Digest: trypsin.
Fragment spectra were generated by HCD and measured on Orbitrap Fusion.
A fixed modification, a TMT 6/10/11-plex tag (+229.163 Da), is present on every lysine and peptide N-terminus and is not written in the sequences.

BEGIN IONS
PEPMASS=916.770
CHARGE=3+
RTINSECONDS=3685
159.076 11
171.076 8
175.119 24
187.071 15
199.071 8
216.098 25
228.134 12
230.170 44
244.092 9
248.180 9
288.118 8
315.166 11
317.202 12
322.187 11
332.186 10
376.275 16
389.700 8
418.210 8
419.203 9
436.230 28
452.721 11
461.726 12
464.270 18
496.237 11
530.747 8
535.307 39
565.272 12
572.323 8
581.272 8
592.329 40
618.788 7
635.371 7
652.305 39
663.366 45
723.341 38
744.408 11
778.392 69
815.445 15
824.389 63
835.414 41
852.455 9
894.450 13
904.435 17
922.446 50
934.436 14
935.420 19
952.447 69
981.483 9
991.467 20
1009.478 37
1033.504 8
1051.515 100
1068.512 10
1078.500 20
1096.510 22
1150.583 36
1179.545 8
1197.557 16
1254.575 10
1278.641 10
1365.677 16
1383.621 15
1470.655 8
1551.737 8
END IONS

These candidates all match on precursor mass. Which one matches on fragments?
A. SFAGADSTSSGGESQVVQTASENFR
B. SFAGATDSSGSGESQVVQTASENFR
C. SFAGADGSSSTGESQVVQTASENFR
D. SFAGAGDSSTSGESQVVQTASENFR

Best fit: C
How many b and y ions match? 23 for A, 23 for B, 27 for C and 25 for D.

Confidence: 99%
Explained peaks: 1051.52 -> y9, 952.45 -> y8, 778.39 -> b6, 824.39 -> y7, 922.45 -> b8, 663.37 -> b5, 230.17 -> whole tag, 835.41 -> b7, 592.33 -> b4, 535.31 -> b3, 652.31 -> y5, 723.34 -> y6, 1009.48 -> b9, 1150.58 -> y10, 436.23 -> y3, 216.10 -> internal SQ, 175.12 -> y1, 1096.51 -> b10, 991.47 -> b9-18, 1078.50 -> b10-18, 935.42 -> y8-17, 464.27 -> b2, 904.44 -> b8-18, 1197.56 -> b11, 1365.68 -> y12, 1383.62 -> b13, 187.07 -> internal AD, 934.44 -> y8-18, 894.45 -> a8, 565.27 -> y4, 317.20 -> b1, 228.13 -> internal QV, 159.08 -> internal TG, 315.17 -> internal SQV, 322.19 -> y2, 1278.64 -> y11, 1068.51 -> a10, 1254.58 -> b12, 244.09 -> internal EN, 981.48 -> a9, 419.20 -> y3-17, 1551.74 -> y14, 288.12 -> internal TGE, 1033.50 -> y9-18, 1470.66 -> b14, 1179.55 -> b11-18, 635.37 -> a5